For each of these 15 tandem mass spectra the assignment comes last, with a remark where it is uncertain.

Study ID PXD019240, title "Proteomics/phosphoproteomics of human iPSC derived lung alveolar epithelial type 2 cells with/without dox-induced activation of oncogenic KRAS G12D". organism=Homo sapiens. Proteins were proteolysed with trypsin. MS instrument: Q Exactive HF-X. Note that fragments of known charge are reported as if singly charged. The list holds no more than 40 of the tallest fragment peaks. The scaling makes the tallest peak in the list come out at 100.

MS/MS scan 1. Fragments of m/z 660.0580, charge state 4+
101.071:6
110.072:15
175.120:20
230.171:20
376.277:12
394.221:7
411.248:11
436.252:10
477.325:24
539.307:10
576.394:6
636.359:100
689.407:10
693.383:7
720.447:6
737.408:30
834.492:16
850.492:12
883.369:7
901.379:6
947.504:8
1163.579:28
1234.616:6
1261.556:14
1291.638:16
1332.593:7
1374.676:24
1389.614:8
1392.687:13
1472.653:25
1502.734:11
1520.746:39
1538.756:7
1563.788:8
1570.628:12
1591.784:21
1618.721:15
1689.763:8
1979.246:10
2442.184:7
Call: [TMT6plex]-S[Phospho]HSRQAS[Phospho]TDAGTAGALTPQHVR
Reliability: unlikely
Close rivals: [TMT6plex]-S[Phospho]HSRQAST[Phospho]DAGTAGALTPQHVR [unlikely]; [TMT6plex]-SHS[Phospho]RQAS[Phospho]TDAGTAGALTPQHVR [unlikely]; [TMT6plex]-S[Phospho]HS[Phospho]RQASTDAGTAGALTPQHVR [unlikely]
The site of the modification is ambiguous.
Fragment ions (best match): 101.071 -> imm Q; 110.072 -> imm H; 175.120 -> y1; 230.171 -> intact tag; 394.221 -> y3-NH3; 411.248 -> y3; 436.252 -> b2-H3PO4; 539.307 -> y4; 636.359 -> y5; 737.408 -> y6; 850.492 -> y7; 1261.556 -> b9-H3PO4; 1332.593 -> b10-H3PO4; 1389.614 -> b11-H3PO4; 1563.788 -> y16-H3PO4; 1570.628 -> b12-H2O; 1618.721 -> b14-H3PO4; 1689.763 -> b15-H3PO4

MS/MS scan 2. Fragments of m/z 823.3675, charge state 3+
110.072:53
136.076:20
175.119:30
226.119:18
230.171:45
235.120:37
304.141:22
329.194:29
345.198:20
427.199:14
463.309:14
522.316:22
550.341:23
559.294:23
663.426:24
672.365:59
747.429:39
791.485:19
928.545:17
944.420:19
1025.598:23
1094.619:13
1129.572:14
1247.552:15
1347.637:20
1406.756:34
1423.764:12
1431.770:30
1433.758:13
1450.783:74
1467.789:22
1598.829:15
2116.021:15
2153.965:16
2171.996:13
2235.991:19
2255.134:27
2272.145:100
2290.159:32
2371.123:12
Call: [TMT6plex]-DVDDGSGS[Phospho]PHS[Phospho]PHQLSSK[TMT6plex]
Reliability: likely
Close rivals: [TMT6plex]-DVDDGS[Phospho]GSPHS[Phospho]PHQLSSK[TMT6plex] [unlikely]
The site of the modification is ambiguous.
Fragment ions (best match): 110.072 -> imm H; 230.171 -> intact tag; 345.198 -> b1; 463.309 -> y2; 550.341 -> y3; 559.294 -> b3; 663.426 -> y4; 791.485 -> y5; 928.545 -> y6; 944.420 -> b8-H3PO4; 1025.598 -> y7; 1094.619 -> y8-H3PO4

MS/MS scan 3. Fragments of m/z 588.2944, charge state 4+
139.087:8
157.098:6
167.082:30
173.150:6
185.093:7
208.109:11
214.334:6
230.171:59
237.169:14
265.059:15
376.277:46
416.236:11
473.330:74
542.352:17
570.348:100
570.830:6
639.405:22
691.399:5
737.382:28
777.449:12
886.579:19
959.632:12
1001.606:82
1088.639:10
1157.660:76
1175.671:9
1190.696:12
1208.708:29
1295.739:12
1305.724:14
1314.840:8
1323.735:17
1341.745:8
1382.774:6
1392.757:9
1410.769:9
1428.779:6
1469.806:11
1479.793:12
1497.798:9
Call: [TMT6plex]-GEIK[TMT6plex]DSSPSSS[Phospho]PS[Phospho]PK[TMT6plex]
Reliability: possible
Close rivals: [TMT6plex]-GEIK[TMT6plex]DSSPS[Phospho]SSPS[Phospho]PK[TMT6plex] [unlikely]; [TMT6plex]-GEIK[TMT6plex]DSSPSS[Phospho]SPS[Phospho]PK[TMT6plex] [unlikely]; [TMT6plex]-GEIK[TMT6plex]DSS[Phospho]PSSSPS[Phospho]PK[TMT6plex] [unlikely]
The site of the modification is ambiguous.
Fragment ions (best match): 157.098 -> int(SP-CO); 167.082 -> int(SP-H2O); 185.093 -> int(SP); 230.171 -> intact tag; 237.169 -> y2^2; 265.059 -> int(S[Phospho]P); 376.277 -> y1; 416.236 -> b2; 473.330 -> y2; 542.352 -> y3-H3PO4; 639.405 -> y4-H3PO4; 737.382 -> y4; 886.579 -> b4; 1001.606 -> b5; 1088.639 -> b6; 1157.660 -> b7-H2O; 1175.671 -> b7; 1341.745 -> b9-H2O; 1428.779 -> b10-H2O

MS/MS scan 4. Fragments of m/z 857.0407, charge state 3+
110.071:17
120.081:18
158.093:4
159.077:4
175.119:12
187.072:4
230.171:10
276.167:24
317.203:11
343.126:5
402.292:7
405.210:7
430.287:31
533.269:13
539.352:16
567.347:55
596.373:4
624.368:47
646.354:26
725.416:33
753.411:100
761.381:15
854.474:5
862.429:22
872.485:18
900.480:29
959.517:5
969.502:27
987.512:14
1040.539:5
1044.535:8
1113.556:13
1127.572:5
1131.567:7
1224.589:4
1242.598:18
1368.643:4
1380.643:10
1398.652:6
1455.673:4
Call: [TMT6plex]-SLHGEFSAS[Phospho]DSS[Phospho]LTDIQETR
Reliability: likely
Close rivals: [TMT6plex]-SLHGEFSAS[Phospho]DS[Phospho]SLTDIQETR [unlikely]; [TMT6plex]-SLHGEFS[Phospho]ASDSS[Phospho]LTDIQETR [unlikely]
The site of the modification is ambiguous.
Fragment ions (best match): 110.071 -> imm H; 120.081 -> imm F; 158.093 -> y1-NH3; 159.077 -> int(SA); 175.119 -> y1; 187.072 -> int(GE); 230.171 -> intact tag; 276.167 -> y2; 317.203 -> b1; 402.292 -> a2; 405.210 -> y3; 430.287 -> b2; 533.269 -> y4; 539.352 -> a3; 567.347 -> b3; 596.373 -> a4; 624.368 -> b4; 646.354 -> y5; 725.416 -> a5; 753.411 -> b5; 761.381 -> y6; 862.429 -> y7; 872.485 -> a6; 900.480 -> b6; 959.517 -> a7; 969.502 -> b7-H2O; 987.512 -> b7; 1040.539 -> b8-H2O; 1044.535 -> y9-H3PO4; 1127.572 -> b9-H3PO4; 1131.567 -> y10-H3PO4; 1242.598 -> b10-H3PO4

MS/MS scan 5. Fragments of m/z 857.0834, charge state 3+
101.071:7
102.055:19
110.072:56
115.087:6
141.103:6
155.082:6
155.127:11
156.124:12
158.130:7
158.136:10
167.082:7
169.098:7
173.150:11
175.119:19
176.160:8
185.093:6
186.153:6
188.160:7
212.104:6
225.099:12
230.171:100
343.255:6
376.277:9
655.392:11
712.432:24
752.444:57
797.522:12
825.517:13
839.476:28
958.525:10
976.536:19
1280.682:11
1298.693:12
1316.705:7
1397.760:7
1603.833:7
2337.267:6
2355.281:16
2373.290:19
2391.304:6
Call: [TMT6plex]-LS[Phospho]RGSISSTS[Phospho]EVHSPPNVGLR
Reliability: unlikely
Close rivals: [TMT6plex]-LSRGS[Phospho]ISSTS[Phospho]EVHSPPNVGLR [unlikely]; [TMT6plex]-LSRGS[Phospho]ISS[Phospho]TSEVHSPPNVGLR [unlikely]; [TMT6plex]-LS[Phospho]RGSISS[Phospho]TSEVHSPPNVGLR [unlikely]
The site of the modification is ambiguous.
Fragment ions (best match): 102.055 -> imm E; 110.072 -> imm H; 175.119 -> y1; 230.171 -> intact tag; 343.255 -> b1; 655.392 -> y6; 712.432 -> b5-H3PO4; 752.444 -> y7; 825.517 -> b6-H3PO4; 839.476 -> y8; 958.525 -> y9-H2O; 976.536 -> y9

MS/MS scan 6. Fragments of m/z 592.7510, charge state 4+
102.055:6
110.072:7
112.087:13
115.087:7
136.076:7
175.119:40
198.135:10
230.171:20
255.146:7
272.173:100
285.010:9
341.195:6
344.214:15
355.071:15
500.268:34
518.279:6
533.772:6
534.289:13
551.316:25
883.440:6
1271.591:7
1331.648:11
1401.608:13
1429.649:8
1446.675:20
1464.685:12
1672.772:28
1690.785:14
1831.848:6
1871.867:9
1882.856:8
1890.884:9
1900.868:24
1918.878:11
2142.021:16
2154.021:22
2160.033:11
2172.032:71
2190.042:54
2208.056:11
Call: [TMT6plex]-NSS[Phospho]PEDRYEEQERS[Phospho]PR
Reliability: likely
Close rivals: [TMT6plex]-NS[Phospho]SPEDRYEEQERS[Phospho]PR [unlikely]
The site of the modification is ambiguous.
Fragment ions (best match): 102.055 -> imm E; 112.087 -> imm R-NH3; 136.076 -> imm Y; 175.119 -> y1; 230.171 -> intact tag; 255.146 -> y2-NH3; 272.173 -> y2; 341.195 -> y3-H3PO4; 344.214 -> b1; 500.268 -> b3-H3PO4; 883.440 -> y7-H3PO4; 1331.648 -> y10-H3PO4; 1429.649 -> y10; 1446.675 -> y11-H3PO4; 1672.772 -> y13-H3PO4; 1831.848 -> b13-H3PO4

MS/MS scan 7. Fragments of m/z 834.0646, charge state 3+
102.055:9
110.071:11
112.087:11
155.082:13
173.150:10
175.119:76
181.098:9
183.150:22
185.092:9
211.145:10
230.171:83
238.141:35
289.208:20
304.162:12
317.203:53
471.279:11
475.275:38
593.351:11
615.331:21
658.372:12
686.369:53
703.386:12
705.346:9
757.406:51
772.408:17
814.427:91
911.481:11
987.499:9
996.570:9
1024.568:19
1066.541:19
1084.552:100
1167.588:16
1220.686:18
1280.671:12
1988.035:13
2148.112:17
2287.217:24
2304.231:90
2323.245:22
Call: [TMT6plex]-SPSGGAAGPLLT[Phospho]PSQS[Phospho]LDGSRR
Reliability: probable
Close rivals: [TMT6plex]-SPSGGAAGPLLT[Phospho]PS[Phospho]QSLDGSRR [unlikely]
The site of the modification is ambiguous.
Calculated monoisotopic mass: 2499.1723 Da
Fragment ions (best match): 112.087 -> imm R-NH3; 155.082 -> int(GP); 175.119 -> y1; 183.150 -> int(PL-CO); 185.092 -> int(PS); 211.145 -> int(PL); 230.171 -> intact tag; 238.141 -> y4^2; 289.208 -> a1; 317.203 -> b1; 475.275 -> y4; 615.331 -> b5; 658.372 -> a6; 686.369 -> b6; 703.386 -> y6; 757.406 -> b7; 772.408 -> y7-H3PO4; 814.427 -> b8; 911.481 -> b9; 987.499 -> y9-H3PO4; 996.570 -> a10; 1024.568 -> b10; 1084.552 -> y10-H3PO4; 1220.686 -> b12-H3PO4

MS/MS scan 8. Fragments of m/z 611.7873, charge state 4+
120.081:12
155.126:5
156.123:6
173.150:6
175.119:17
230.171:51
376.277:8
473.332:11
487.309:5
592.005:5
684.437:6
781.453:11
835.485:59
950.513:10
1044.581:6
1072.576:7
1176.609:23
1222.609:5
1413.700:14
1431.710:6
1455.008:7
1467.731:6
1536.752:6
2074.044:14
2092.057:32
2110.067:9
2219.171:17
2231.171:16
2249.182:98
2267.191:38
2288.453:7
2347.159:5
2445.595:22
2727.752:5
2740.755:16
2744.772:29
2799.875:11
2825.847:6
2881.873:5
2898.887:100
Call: [TMT6plex]-AS[Phospho]SRVS[Phospho]GSFPEDSSK[TMT6plex]ER
Reliability: unlikely
Close rivals: [TMT6plex]-ASS[Phospho]RVS[Phospho]GSFPEDSSK[TMT6plex]ER [unlikely]; [TMT6plex]-AS[Phospho]S[Phospho]RVSGSFPEDSSK[TMT6plex]ER [unlikely]; [TMT6plex]-AS[Phospho]SRVSGS[Phospho]FPEDSSK[TMT6plex]ER [unlikely]
The site of the modification is ambiguous.
Fragment ions (best match): 120.081 -> imm F; 175.119 -> y1; 230.171 -> intact tag; 835.485 -> y5; 950.513 -> y6; 1176.609 -> y8; 1467.731 -> y11; 1536.752 -> y12-H3PO4

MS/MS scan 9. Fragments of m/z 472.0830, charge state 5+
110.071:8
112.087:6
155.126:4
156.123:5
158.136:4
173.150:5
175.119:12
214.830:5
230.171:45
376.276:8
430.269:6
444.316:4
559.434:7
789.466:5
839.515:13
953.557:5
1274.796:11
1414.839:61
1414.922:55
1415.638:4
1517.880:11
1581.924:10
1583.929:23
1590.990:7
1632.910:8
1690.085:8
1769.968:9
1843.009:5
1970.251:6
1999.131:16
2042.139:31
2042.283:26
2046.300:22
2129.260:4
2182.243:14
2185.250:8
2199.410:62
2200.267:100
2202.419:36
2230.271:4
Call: [TMT6plex]-K[TMT6plex]HDNEGSGSK[TMT6plex]RPK[TMT6plex]
Reliability: probable
Close rivals: none
Calculated monoisotopic mass: 2355.3794 Da
Fragment ions: 110.071 -> imm H; 112.087 -> imm R-NH3; 230.171 -> intact tag; 376.276 -> y1; 559.434 -> a1; 839.515 -> b3; 953.557 -> b4; 1274.796 -> y8; 1517.880 -> y10; 1632.910 -> y11; 1769.968 -> y12

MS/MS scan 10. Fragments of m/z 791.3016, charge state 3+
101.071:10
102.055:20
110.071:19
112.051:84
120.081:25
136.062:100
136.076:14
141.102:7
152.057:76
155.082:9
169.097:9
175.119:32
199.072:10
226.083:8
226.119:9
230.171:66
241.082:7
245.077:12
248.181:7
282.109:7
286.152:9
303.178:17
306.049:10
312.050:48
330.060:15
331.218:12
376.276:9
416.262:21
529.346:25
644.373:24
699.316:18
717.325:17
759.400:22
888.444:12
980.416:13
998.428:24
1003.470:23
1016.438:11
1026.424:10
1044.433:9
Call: [TMT6plex]-TSS[Phospho]DDES[Phospho]EEDEDDLLQR
Reliability: possible
Close rivals: [TMT6plex]-TS[Phospho]SDDES[Phospho]EEDEDDLLQR [possible]
The site of the modification is ambiguous.
Fragment ions (best match): 101.071 -> imm Q; 102.055 -> imm E; 175.119 -> y1; 230.171 -> intact tag; 286.152 -> y2-NH3; 303.178 -> y2; 331.218 -> b1; 416.262 -> y3; 529.346 -> y4; 644.373 -> y5; 717.325 -> b5-H3PO4; 759.400 -> y6; 888.444 -> y7; 1003.470 -> y8

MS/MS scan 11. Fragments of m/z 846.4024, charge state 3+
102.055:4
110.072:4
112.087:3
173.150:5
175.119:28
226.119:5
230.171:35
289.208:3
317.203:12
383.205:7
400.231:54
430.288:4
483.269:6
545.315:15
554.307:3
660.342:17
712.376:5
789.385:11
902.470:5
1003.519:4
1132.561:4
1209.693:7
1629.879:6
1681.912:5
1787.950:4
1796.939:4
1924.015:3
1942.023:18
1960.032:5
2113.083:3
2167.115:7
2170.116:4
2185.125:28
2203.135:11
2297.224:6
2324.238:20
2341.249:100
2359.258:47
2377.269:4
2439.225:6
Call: [TMT6plex]-SIDDEITEAK[TMT6plex]S[Phospho]GTAT[Phospho]PQR
Reliability: confident
Close rivals: none
Calculated monoisotopic mass: 2536.1865 Da
Fragment ions: 102.055 -> imm E; 112.087 -> imm R-NH3; 175.119 -> y1; 230.171 -> intact tag; 289.208 -> a1; 317.203 -> b1; 383.205 -> y3-NH3; 400.231 -> y3; 430.288 -> b2; 483.269 -> y4-H3PO4; 545.315 -> b3; 554.307 -> y5-H3PO4; 660.342 -> b4; 712.376 -> y7-H3PO4; 789.385 -> b5; 902.470 -> b6; 1003.519 -> b7; 1132.561 -> b8; 1629.879 -> b11-H3PO4; 1787.950 -> b13-H3PO4

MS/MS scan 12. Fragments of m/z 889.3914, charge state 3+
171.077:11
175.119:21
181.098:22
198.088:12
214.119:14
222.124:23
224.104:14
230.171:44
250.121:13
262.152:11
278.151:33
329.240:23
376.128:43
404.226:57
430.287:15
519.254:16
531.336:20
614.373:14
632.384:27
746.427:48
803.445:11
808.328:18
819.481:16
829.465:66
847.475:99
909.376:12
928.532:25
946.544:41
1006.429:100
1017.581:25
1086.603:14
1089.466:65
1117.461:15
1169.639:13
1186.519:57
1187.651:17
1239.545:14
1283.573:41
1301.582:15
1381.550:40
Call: [TMT6plex]-VTTTNTVAS[Phospho]TPPT[Phospho]PTC[Carbamidomethyl]EDAASR
Reliability: possible
Close rivals: [TMT6plex]-VTTTNTVAST[Phospho]PPT[Phospho]PTC[Carbamidomethyl]EDAASR [possible]
The site of the modification is ambiguous.
Fragment ions (best match): 175.119 -> y1; 230.171 -> intact tag; 262.152 -> y2; 329.240 -> b1; 376.128 -> int(PPT[Phospho]); 404.226 -> y4; 430.287 -> b2; 519.254 -> y5; 531.336 -> b3; 614.373 -> b4-H2O; 632.384 -> b4; 746.427 -> b5; 808.328 -> y7; 819.481 -> a6; 829.465 -> b6-H2O; 847.475 -> b6; 909.376 -> y8; 928.532 -> b7-H2O; 946.544 -> b7; 1006.429 -> y9; 1017.581 -> b8; 1086.603 -> b9-H3PO4; 1089.466 -> y10-H3PO4; 1186.519 -> y11-H3PO4; 1187.651 -> b10-H3PO4; 1283.573 -> y12-H3PO4; 1381.550 -> y12

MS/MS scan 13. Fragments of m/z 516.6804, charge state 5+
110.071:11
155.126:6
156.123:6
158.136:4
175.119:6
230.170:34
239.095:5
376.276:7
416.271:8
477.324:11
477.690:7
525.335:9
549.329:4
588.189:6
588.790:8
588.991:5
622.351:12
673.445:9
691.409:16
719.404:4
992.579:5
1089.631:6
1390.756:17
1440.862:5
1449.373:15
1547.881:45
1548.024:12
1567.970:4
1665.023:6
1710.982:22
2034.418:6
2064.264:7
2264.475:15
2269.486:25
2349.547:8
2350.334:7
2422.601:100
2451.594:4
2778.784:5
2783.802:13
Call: [TMT6plex]-VSHS[Phospho]PPPK[TMT6plex]QRSS[Phospho]PVTK[TMT6plex]
Reliability: likely
Close rivals: [TMT6plex]-VSHS[Phospho]PPPK[TMT6plex]QRS[Phospho]SPVTK[TMT6plex] [unlikely]
The site of the modification is ambiguous.
Fragment ions (best match): 110.071 -> imm H; 230.170 -> intact tag; 376.276 -> y1; 416.271 -> b2; 477.324 -> y2; 525.335 -> a3; 622.351 -> b4-H3PO4; 673.445 -> y4; 719.404 -> b5-H3PO4; 1567.970 -> y10-H3PO4; 1665.023 -> y11-H3PO4

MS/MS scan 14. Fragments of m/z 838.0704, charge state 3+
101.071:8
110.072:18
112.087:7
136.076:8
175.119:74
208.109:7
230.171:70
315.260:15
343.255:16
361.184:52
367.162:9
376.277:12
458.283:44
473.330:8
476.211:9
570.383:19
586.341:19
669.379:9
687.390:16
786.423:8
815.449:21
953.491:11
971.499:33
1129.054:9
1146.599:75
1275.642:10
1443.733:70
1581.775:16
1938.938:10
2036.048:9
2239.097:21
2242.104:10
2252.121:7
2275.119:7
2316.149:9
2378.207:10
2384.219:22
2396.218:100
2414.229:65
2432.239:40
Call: [TMT6plex]-IDGATQSS[Phospho]PAEPK[TMT6plex]SEDADR
Reliability: probable
Close rivals: [TMT6plex]-IDGATQS[Phospho]SPAEPK[TMT6plex]SEDADR [unlikely]
The site of the modification is ambiguous.
Calculated monoisotopic mass: 2511.1896 Da
Fragment ions (best match): 101.071 -> imm Q; 112.087 -> imm R-NH3; 175.119 -> y1; 230.171 -> intact tag; 315.260 -> a1; 343.255 -> b1; 361.184 -> y3; 458.283 -> b2; 476.211 -> y4; 586.341 -> b4; 669.379 -> b5-H2O; 687.390 -> b5; 786.423 -> int(PK[TMT6plex]SED); 815.449 -> b6; 971.499 -> b8-H3PO4; 1146.599 -> y8; 1275.642 -> y9; 1443.733 -> y11

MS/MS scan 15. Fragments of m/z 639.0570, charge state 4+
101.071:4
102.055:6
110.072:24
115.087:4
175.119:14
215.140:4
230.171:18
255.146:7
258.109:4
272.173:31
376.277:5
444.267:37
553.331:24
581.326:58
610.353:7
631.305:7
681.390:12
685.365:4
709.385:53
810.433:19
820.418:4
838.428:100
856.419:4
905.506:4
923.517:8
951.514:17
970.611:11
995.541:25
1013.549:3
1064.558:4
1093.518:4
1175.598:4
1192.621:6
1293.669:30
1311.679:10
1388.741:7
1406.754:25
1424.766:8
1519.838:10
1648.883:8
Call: [TMT6plex]-VDHGAEIITQS[Phospho]PGRSSVAS[Phospho]PR
Reliability: possible
Close rivals: [TMT6plex]-VDHGAEIIT[Phospho]QSPGRSSVAS[Phospho]PR [unlikely]; [TMT6plex]-VDHGAEIITQS[Phospho]PGRS[Phospho]SVASPR [unlikely]; [TMT6plex]-VDHGAEIITQS[Phospho]PGRSS[Phospho]VASPR [unlikely]
The site of the modification is ambiguous.
Fragment ions (best match): 101.071 -> imm Q; 102.055 -> imm E; 110.072 -> imm H; 175.119 -> y1; 215.140 -> int(IT); 230.171 -> intact tag; 255.146 -> y2-NH3; 258.109 -> int(GAE); 272.173 -> y2; 444.267 -> b2; 553.331 -> a3; 581.326 -> b3; 681.390 -> a5; 685.365 -> y7-H3PO4; 709.385 -> b5; 810.433 -> a6; 820.418 -> b6-H2O; 838.428 -> b6; 923.517 -> a7; 951.514 -> b7; 995.541 -> y10-H3PO4; 1093.518 -> y10